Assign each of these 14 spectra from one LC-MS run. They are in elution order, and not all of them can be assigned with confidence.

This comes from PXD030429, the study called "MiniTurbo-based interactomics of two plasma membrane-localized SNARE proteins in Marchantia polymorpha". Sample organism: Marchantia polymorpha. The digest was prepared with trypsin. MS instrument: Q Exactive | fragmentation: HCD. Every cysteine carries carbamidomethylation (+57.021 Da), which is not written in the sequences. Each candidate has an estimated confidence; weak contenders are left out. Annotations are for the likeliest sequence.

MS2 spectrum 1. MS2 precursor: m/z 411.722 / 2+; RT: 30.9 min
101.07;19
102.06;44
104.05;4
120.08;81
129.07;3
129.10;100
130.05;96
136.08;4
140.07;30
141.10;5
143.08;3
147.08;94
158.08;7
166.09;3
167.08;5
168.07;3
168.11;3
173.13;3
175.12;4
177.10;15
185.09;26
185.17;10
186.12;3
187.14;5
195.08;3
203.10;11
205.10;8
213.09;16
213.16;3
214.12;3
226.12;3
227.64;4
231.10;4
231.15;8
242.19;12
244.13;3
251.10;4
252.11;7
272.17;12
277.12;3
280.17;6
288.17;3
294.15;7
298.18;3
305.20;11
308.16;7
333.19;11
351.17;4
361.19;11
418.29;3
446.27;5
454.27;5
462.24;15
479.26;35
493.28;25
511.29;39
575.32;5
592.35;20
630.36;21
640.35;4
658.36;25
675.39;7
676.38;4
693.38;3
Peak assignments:
- y1 +Q, 147.08
- y2 +F, 294.15
- y3 +G, 351.17
- y4 +K, 479.26
- y5 +I, 592.35
- b2 +ET, 231.10
- y1-18, 129.07
- y1-17, 130.05
- y2-17, 277.12
- y4-17, 462.24
- y5-17, 575.32
- y5-17^2+, 288.17
- y6-18, 675.39
- b2-18, 213.09
- b4-18, 454.27
- b4-18^2+, 227.64
- b5-18, 511.29
- b6-18, 658.36
- a1, 102.06
- a2, 203.10
- int(GF-28), 177.10
- int(KG), 186.12
- int(GF), 205.10
- int(IK), 242.19
- int(KGF), 333.19
- Imm-Q, 101.07
- Imm-F, 120.08
Top candidate: ETIKGFQ
Probability: 0.99
Theoretical neutral mass: 821.4283 Da

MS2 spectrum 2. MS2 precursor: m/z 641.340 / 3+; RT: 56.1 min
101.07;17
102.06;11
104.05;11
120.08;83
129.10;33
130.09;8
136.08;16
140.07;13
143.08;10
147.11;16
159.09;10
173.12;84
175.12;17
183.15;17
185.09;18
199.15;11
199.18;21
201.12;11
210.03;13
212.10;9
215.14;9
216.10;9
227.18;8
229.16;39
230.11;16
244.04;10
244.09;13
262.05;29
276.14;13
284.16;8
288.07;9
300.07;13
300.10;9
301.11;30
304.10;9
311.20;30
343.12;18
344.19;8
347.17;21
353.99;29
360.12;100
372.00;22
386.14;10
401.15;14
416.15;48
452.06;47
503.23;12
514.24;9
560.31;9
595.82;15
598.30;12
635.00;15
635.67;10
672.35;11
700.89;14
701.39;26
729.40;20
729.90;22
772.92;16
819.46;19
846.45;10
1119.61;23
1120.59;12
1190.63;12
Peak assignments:
- y1 +K, 147.11
- y7, 819.46
- y11, 1119.61
- y11^2+, 560.31
- y12 +A, 1190.63
- y12^2+, 595.82
- y14^2+ +PL, 700.89
- y15^2+ +G, 729.40
- y16^2+ +S, 772.92
- y17^2+ +F, 846.45
- b2 +QT, 230.11
- y1-18, 129.10
- y1-17, 130.09
- b2-18, 212.10
- b5-18, 503.23
- a1, 101.07
- precursor-18^3+, 635.00
- Imm-E, 102.06
- Imm-F, 120.08
- y14^2+ M+1, 701.39
- y15^2+ M+1, 729.90
Top candidate: QTFSGPLAGGSVSNKELTK via the M+1 peak
Probability: 0.90
Theoretical neutral mass: 1919.9953 Da

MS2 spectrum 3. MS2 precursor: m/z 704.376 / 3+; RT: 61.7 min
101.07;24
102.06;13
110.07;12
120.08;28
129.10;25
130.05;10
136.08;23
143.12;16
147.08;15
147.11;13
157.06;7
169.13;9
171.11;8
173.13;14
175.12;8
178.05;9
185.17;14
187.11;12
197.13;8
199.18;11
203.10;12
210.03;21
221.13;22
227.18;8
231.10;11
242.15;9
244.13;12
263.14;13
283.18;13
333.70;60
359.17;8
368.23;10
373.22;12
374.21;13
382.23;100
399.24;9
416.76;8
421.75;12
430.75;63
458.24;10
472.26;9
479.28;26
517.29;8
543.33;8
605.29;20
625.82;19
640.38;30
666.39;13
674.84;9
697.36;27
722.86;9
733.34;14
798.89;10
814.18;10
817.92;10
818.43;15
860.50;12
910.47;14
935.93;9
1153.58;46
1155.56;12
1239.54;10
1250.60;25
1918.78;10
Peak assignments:
- y5, 697.36
- y10, 1153.58
- y11 +P, 1250.60
- y11^2+, 625.82
- y13^2+ +PP, 722.86
- b6, 666.39
- b6^2+, 333.70
- b7^2+ +P, 382.23
- b8 +P, 860.50
- b8^2+, 430.75
- b9^2+ +P, 479.28
- b7-18^2+, 373.22
- b8-18^2+, 421.75
- a2, 171.11
- int(PV-28), 169.13
- int(PV), 197.13
- int(VY), 263.14
- Imm-Q, 101.07
- Imm-Y, 136.08
Top candidate: TPTRLPPPPPGSSQPVYRY via the M+1 peak
Probability: 0.75
Could also be: none of these 0.25

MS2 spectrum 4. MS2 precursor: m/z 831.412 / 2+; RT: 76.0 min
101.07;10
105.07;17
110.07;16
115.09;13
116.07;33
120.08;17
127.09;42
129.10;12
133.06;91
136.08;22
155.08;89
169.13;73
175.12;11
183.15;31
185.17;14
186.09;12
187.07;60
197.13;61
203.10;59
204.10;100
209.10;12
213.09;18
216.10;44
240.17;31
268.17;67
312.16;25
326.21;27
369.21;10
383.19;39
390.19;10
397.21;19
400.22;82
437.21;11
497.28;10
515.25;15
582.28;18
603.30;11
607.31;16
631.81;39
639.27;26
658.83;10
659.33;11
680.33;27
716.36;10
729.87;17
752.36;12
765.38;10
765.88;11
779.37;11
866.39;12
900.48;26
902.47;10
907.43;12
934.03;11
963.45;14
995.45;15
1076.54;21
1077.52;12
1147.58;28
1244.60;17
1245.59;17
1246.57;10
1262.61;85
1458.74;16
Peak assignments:
- y1 +N, 133.06
- y2 +A, 204.10
- y4 +PV, 400.22
- y5 +D, 515.25
- b2 +GP, 155.08
- b3 +I, 268.17
- b4 +E, 397.21
- b9, 963.45
- b10 +L, 1076.54
- b11 +A, 1147.58
- b12 +D, 1262.61
- b12^2+, 631.81
- b13^2+ +P, 680.33
- b14 +V, 1458.74
- b14^2+, 729.87
- b15^2+ +A, 765.38
- y2-18, 186.09
- y2-17, 187.07
- y4-17, 383.19
- b6-17, 607.31
- b12-18, 1244.60
- b12-17, 1245.59
- a2, 127.09
- a3, 240.17
- a4, 369.21
- int(PV-28), 169.13
- int(PV), 197.13
- int(DP), 213.09
- int(DPV), 312.16
- int(DHLA), 437.21
- Imm-H, 110.07
- b15^2+ M+1, 765.88
Top candidate: GPIENLSDHLADPVAN
Probability: 0.99
Theoretical neutral mass: 1660.8057 Da

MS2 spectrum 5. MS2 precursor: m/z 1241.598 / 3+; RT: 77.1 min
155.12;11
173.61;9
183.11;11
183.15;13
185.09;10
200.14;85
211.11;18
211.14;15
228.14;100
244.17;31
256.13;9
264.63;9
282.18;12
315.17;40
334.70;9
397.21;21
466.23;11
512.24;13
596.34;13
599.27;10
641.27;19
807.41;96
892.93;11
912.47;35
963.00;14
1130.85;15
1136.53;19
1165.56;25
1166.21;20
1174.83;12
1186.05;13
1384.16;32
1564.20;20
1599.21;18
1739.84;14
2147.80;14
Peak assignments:
- y2 +PK, 244.17
- y15^2+, 807.41
- y17^2+ +PL, 912.47
- y18^2+ +T, 963.00
- y33^3+, 1165.56
- b2 +NI, 228.14
- b3 +S, 315.17
- b6 +PLA, 596.34
- b33^2+, 1739.84
- b2-17, 211.11
- a2, 200.14
- int(PL-28), 183.15
- int(SP), 185.09
- int(PL), 211.14
- int(PLA), 282.18
- int(PLAD), 397.21
- int(PLADD), 512.24
Top candidate: NISPLADDEPADISTEETPLPGTQVTSSPEEKEPK via the M+1 peak
Probability: 0.60
Could also be: none of these 0.40

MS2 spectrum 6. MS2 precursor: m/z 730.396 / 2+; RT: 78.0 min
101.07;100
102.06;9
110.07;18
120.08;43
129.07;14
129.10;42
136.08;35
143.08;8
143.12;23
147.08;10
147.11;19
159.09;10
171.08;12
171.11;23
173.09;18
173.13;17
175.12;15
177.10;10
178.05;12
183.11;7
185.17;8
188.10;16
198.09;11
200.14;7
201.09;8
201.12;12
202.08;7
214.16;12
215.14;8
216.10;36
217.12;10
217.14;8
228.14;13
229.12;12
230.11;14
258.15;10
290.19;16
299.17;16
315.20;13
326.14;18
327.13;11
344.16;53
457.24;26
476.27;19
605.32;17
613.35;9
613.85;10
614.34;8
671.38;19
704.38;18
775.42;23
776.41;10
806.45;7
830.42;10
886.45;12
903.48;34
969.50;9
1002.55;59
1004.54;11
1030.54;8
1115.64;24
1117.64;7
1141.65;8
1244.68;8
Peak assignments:
- y1 +K, 147.11
- y4 +SLE, 476.27
- y5 +E, 605.32
- y6 +V, 704.38
- y7 +A, 775.42
- y8 +Q, 903.48
- y9 +V, 1002.55
- y10 +I, 1115.64
- b2 +NT, 216.10
- b3 +Q, 344.16
- b4 +I, 457.24
- y1-18, 129.10
- y2-18, 258.15
- y8-17, 886.45
- y11-18^2+, 613.35
- b2-18, 198.09
- b3-18, 326.14
- b3-17, 327.13
- a2, 188.10
- int(VQA), 299.17
- Imm-Q, 101.07
- Imm-E, 102.06
- y11-18^2+ M+1, 613.85
Top candidate: NTQIVQAVESLEK via the M+1 peak
Probability: 0.99
Theoretical neutral mass: 1457.7726 Da

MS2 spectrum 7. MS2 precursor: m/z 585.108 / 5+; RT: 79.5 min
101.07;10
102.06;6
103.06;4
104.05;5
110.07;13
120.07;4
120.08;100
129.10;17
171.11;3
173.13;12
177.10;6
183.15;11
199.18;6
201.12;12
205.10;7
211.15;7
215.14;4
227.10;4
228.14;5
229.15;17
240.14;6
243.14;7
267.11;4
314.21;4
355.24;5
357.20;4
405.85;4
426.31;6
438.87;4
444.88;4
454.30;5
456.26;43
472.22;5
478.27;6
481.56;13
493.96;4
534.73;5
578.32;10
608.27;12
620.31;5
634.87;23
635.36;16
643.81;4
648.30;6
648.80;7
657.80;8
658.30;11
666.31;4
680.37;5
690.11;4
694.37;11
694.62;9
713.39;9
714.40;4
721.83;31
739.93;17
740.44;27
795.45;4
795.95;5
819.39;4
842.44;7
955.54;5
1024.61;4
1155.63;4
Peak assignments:
- y4, 456.26
- y6 +KE, 713.39
- y6^2+, 357.20
- y7 +E, 842.44
- y8^2+ +L, 478.27
- y10 +SL, 1155.63
- y10^2+, 578.32
- y11^2+ +L, 634.87
- y13^2+ +PL, 739.93
- b2 +FG, 205.10
- b11^2+, 608.27
- b11^3+, 405.85
- b12^2+ +V, 657.80
- b12^3+, 438.87
- b13^2+ +Q, 721.83
- b13^3+, 481.56
- y14-17^2+, 795.45
- b5-17, 472.22
- b10-18^2+, 534.73
- b12-18^2+, 648.80
- a2, 177.10
- int(GL), 171.11
- int(LS-28), 173.13
- int(PL-28), 183.15
- int(LS), 201.12
- int(PL), 211.15
- int(LE-28), 215.14
- int(EP), 227.10
- int(VQ), 228.14
- int(LE), 243.14
- int(EH), 267.11
- int(LLS), 314.21
- Imm-Q, 101.07
- Imm-E, 102.06
- Imm-H, 110.07
- Imm-F, 120.08
- b12^2+ M+1, 658.30
- y13^2+ M+1, 740.44
- y14-17^2+ M+1, 795.95
Top candidate: FGNGLEHGHHEVQPLLSLLEKEPPSR via the M+1 peak
Probability: 0.90
Theoretical neutral mass: 2919.4991 Da

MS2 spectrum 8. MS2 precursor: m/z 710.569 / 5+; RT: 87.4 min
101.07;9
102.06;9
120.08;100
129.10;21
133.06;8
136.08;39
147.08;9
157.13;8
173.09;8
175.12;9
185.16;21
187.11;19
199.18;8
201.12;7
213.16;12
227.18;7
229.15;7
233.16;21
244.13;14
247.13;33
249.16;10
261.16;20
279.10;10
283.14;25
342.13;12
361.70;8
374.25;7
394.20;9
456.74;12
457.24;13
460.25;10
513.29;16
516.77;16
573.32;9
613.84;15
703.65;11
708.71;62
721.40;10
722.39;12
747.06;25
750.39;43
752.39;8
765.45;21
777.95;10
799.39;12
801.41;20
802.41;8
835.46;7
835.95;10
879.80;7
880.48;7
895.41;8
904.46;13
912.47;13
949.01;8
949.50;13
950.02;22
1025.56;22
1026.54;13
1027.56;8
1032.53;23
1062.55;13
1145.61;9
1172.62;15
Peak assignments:
- y1 +R, 175.12
- y4 +PTS, 460.25
- y11^2+, 613.84
- y13^2+ +SK, 721.40
- y14^2+ +I, 777.95
- y15^2+ +D, 835.46
- y17^2+ +DL, 949.50
- y19^2+ +PE, 1062.55
- y19^3+, 708.71
- y20^3+ +D, 747.06
- y21^3+ +Y, 801.41
- b6, 750.39
- b8 +PG, 904.46
- b9 +Q, 1032.53
- b9^2+, 516.77
- b10 +L, 1145.61
- b10^2+, 573.32
- a6, 722.39
- int(IS), 201.12
- int(LF-28), 233.16
- int(LF), 261.16
- int(YD), 279.10
- int(PGQ), 283.14
- int(DPE), 342.13
- Imm-Q, 101.07
- Imm-E, 102.06
- Imm-F, 120.08
- Imm-Y, 136.08
- y15^2+ M+1, 835.95
Top candidate: ADRLFFPGQLYDPEDLDISKPVAELEKPTSR via the M+2 peak
Probability: 0.90
Theoretical neutral mass: 3545.8042 Da

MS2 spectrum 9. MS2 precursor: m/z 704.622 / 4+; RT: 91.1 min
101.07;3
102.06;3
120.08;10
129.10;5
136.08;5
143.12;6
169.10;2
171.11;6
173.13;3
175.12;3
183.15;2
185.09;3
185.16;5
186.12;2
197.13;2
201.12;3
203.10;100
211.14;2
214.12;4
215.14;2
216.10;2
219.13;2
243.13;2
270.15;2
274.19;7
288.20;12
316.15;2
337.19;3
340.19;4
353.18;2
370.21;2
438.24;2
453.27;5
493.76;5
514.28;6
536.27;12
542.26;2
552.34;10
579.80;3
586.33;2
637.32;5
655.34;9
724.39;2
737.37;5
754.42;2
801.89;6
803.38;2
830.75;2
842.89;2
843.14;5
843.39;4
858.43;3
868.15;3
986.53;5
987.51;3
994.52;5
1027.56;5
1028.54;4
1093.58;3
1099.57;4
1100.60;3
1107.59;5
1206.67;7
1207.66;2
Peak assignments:
- y1 +R, 175.12
- y2 +L, 288.20
- y9, 1027.56
- y9^2+, 514.28
- y10^2+ +M, 579.80
- y11^2+ +D, 637.32
- y13^2+ +SL, 737.37
- y14^2+ +E, 801.89
- y15^2+ +I, 858.43
- b2 +AV, 171.11
- b9, 986.53
- b9^2+, 493.76
- a2, 143.12
- Imm-Q, 101.07
- Imm-E, 102.06
Top candidate: AVTKESLQELIESLDMPEQAKADLR via the M+1 peak
Probability: 0.90
Theoretical neutral mass: 2813.4481 Da

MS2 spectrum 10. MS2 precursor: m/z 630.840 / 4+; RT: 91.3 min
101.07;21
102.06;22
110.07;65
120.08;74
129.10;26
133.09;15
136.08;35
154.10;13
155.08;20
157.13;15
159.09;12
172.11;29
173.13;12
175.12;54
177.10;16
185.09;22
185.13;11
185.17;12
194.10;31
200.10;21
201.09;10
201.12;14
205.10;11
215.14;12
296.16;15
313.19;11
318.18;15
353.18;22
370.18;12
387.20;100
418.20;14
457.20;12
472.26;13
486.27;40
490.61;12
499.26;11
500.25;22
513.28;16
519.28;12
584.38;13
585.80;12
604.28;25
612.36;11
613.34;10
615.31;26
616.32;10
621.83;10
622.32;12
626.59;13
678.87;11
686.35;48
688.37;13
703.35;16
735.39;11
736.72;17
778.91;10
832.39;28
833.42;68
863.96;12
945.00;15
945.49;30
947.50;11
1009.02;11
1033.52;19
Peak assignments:
- y1 +R, 175.12
- y3 +PD, 387.20
- y3^2+, 194.10
- y4 +V, 486.27
- y5 +E, 615.31
- y6 +A, 686.35
- y7 +F, 833.42
- y9 +SI, 1033.52
- y10^2+ +H, 585.80
- y15^2+, 863.96
- y16^2+ +Y, 945.49
- b2 +QA, 200.10
- b3 +L, 313.19
- y3-17, 370.18
- b3-17, 296.16
- b4-17, 353.18
- b5-18, 499.26
- b5-17, 500.25
- b6-18, 612.36
- b6-17, 613.34
- b13-17^2+, 735.39
- b14-17^2+, 778.91
- b18-17^2+, 1009.02
- a1, 101.07
- a2, 172.11
- int(AL-28), 157.13
- int(SI-28), 173.13
- int(GF-28), 177.10
- int(AL), 185.13
- int(AE), 201.09
- int(SI), 201.12
- int(GF), 205.10
- int(TL), 215.14
- int(LGF), 318.18
- Imm-E, 102.06
- Imm-H, 110.07
- Imm-F, 120.08
- Imm-Y, 136.08
Top candidate: QALGFLYDKTLVHSIFAEVPDR via the M+1 peak
Probability: 0.99
Theoretical neutral mass: 2518.3220 Da

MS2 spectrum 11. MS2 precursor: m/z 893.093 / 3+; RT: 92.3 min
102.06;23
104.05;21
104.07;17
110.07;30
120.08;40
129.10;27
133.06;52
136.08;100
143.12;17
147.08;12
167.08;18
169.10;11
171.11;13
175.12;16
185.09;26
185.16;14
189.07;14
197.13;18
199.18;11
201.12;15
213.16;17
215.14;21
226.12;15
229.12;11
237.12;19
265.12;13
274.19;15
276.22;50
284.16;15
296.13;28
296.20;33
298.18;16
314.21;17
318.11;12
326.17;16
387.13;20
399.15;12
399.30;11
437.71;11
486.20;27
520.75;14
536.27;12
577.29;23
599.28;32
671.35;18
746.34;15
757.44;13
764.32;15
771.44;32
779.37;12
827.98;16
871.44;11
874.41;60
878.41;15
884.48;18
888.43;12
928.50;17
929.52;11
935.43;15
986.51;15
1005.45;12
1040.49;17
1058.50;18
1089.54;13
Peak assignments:
- y1 +N, 133.06
- y2 +Y, 296.13
- y6, 764.32
- y9 +AGI, 1005.45
- b3 +CPE, 387.13
- b4 +V, 486.20
- b5 +L, 599.28
- b6 +F, 746.34
- b7 +Q, 874.41
- b9 +PS, 1058.50
- b9-18, 1040.49
- int(SLI-18), 296.20
- int(PSL), 298.18
- int(SLI), 314.21
- int(GME), 318.11
- int(PEV), 326.17
- Imm-E, 102.06
- Imm-M, 104.05
- Imm-H, 110.07
- Imm-F, 120.08
- Imm-Y, 136.08
Top candidate: CPEVLFQPSLIGMEAAGIHETTYN
Probability: 0.90
Theoretical neutral mass: 2676.2564 Da

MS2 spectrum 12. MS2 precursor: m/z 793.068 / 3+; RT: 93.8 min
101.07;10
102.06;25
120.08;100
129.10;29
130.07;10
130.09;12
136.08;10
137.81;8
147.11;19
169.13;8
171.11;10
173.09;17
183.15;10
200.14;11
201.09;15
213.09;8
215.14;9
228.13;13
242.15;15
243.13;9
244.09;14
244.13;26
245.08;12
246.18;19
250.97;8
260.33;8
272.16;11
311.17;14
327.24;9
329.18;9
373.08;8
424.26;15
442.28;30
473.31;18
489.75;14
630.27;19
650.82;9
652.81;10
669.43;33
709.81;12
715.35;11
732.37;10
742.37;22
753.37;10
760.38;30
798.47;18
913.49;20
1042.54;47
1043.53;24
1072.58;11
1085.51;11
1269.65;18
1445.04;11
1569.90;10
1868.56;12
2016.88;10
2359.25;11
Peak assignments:
- y1 +K, 147.11
- y2 +V, 246.18
- y4 +NI, 473.31
- y6 +PV, 669.43
- y7 +E, 798.47
- y8 +D, 913.49
- y9 +E, 1042.54
- y11 +NI, 1269.65
- b7, 760.38
- y1-18, 129.10
- y1-17, 130.09
- b6-17, 630.27
- b7-18, 742.37
- a1, 101.07
- int(GI), 171.11
- int(AE-28), 173.09
- int(NI-28), 200.14
- int(AE), 201.09
- int(NI), 228.13
- int(AGI), 242.15
- int(IE), 243.13
- int(EN), 244.09
- int(ED), 245.08
- int(PVN), 311.17
- Imm-E, 102.06
- Imm-F, 120.08
Top candidate: QWFGAGIFAENIEDEPVNIVK via the M+1 peak
Probability: 0.90
Theoretical neutral mass: 2375.1798 Da

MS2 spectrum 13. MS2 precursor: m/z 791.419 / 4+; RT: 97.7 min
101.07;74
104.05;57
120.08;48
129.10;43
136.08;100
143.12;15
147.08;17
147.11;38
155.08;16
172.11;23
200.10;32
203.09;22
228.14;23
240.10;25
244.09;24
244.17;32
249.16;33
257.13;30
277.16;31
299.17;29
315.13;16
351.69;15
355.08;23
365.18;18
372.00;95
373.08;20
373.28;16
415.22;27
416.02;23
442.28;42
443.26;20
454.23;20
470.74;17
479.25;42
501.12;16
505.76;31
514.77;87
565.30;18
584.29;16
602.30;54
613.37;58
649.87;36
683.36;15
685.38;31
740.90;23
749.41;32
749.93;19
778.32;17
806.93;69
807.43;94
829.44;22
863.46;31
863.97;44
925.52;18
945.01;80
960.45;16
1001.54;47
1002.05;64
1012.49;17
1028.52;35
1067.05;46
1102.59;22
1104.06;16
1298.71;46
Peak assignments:
- y1 +K, 147.11
- y3 +LI, 373.28
- y11, 1298.71
- y11^2+, 649.87
- y12^2+ +A, 685.38
- y13^2+ +Q, 749.41
- y14^2+ +D, 806.93
- y15^2+ +I, 863.46
- y16^2+ +Y, 945.01
- y17^2+ +L, 1001.54
- y18^2+ +M, 1067.05
- y19^2+ +A, 1102.59
- b2 +QA, 200.10
- b3 +V, 299.17
- b6 +TAM, 602.30
- b8 +VQ, 829.44
- b10 +QA, 1028.52
- y1-18, 129.10
- y13-17^2+, 740.90
- b5-17, 454.23
- b6-18, 584.29
- b7-18, 683.36
- a1, 101.07
- a2, 172.11
- int(AM), 203.09
- int(VQ), 228.14
- int(DQ), 244.09
- int(LY-28), 249.16
- int(QQ), 257.13
- int(LY), 277.16
- int(DQA), 315.13
- Imm-M, 104.05
- Imm-Y, 136.08
- y14^2+ M+1, 807.43
- y15^2+ M+1, 863.97
Top candidate: QAVTAMVQQAMLYIDQAPDLDTRVELIK via the M+2 peak
Probability: 0.99
Theoretical neutral mass: 3159.6308 Da

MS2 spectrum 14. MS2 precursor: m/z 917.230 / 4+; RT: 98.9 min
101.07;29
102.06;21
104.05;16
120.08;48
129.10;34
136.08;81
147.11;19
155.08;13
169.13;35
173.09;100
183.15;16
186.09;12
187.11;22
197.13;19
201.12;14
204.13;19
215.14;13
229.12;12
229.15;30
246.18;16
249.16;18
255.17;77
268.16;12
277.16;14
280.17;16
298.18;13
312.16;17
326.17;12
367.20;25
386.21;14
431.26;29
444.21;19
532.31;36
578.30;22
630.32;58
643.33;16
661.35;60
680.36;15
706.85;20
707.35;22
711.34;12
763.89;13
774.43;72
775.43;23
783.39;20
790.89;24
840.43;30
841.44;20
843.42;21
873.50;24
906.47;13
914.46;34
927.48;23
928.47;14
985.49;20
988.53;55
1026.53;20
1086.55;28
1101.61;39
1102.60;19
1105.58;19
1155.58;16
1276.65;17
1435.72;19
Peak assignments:
- y1 +K, 147.11
- y2 +V, 246.18
- y4 +GQ, 431.26
- y5 +T, 532.31
- y6 +E, 661.35
- y7 +L, 774.43
- y8 +V, 873.50
- y9 +D, 988.53
- y10 +L, 1101.61
- y13 +NGY, 1435.72
- y17^2+, 928.47
- b6, 630.32
- b9 +PLS, 927.48
- b11 +VE, 1155.58
- b11^2+, 578.30
- b13^2+ +EQ, 706.85
- y1-18, 129.10
- y2-17, 229.15
- y6-18, 643.33
- y19-18^2+, 1026.53
- b2-18^2+, 120.08
- b16-18^2+, 840.43
- int(AT-18), 155.08
- int(AT), 173.09
- int(GQ), 186.09
- int(SV), 187.11
- int(TI-18), 197.13
- int(LS), 201.12
- int(TI), 215.14
- int(VE), 229.12
- int(IY-28), 249.16
- int(IY), 277.16
- int(PLS-18), 280.17
- int(PLS), 298.18
- Imm-Q, 101.07
- Imm-E, 102.06
- Imm-Y, 136.08
- b13^2+ M+1, 707.35
Top candidate: KQSQSAPLSVEEQIATIYTGVNGYLDVLETGQVK
Probability: 0.90
Theoretical neutral mass: 3664.8836 Da